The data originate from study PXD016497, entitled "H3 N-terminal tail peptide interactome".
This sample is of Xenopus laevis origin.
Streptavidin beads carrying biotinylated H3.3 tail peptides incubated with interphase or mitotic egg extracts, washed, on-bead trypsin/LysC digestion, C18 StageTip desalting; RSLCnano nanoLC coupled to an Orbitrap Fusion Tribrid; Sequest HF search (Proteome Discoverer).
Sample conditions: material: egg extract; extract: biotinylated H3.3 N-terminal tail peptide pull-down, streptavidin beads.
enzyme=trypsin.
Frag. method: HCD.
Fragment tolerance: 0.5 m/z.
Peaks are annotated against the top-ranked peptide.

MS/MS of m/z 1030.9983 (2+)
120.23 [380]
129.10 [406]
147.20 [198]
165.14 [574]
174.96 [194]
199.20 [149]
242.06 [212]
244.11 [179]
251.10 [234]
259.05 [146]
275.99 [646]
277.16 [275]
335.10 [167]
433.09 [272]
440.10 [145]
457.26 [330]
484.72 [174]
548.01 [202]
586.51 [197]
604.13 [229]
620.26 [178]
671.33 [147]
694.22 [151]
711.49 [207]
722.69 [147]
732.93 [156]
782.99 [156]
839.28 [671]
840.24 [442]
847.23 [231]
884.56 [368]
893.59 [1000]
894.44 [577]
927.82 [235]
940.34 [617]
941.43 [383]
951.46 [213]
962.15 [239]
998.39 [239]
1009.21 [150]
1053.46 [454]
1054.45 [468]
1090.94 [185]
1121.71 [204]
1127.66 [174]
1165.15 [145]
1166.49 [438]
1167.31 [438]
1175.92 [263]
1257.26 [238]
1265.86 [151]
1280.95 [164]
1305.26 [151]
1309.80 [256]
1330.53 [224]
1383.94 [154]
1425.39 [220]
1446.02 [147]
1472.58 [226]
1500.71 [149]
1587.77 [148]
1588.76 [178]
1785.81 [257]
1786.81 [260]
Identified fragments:
147.20: y1 +K
433.09: y4 +NTA
839.28: y8
940.34: y9 +T
1053.46: y10 +L
1166.49: y11 +L
1500.71: y14 +GNY
1587.77: y15 +S
1785.81: y17 +PT
893.59: y17++
275.99: b2 +FQ
129.10: y1-H2O
694.22: y6-NH3
884.56: y17-H2O++
259.05: b2-NH3
840.24: y8 13C
941.43: y9 13C
1588.76: y15 13C
1786.81: y17 13C
Matches:
1. FQPTSGNYLLTGAYDNTAK [very strong, 99%]
Modified residues: none | Molecular formula: C92H137N23O31 | Mass error: -1.5 ppm | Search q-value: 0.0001 | Protein match: Pre-mRNA processing factor 4 L homeolog isoform X1 (prpf4.L, A0A1L8F5Q2) | Residues: 472-490 | Precursor neutral mass: 2059.982 Da | Residues the ladder does not order: F1-Q2, P3-T4, G6-Y8, G12-D15, N16-A18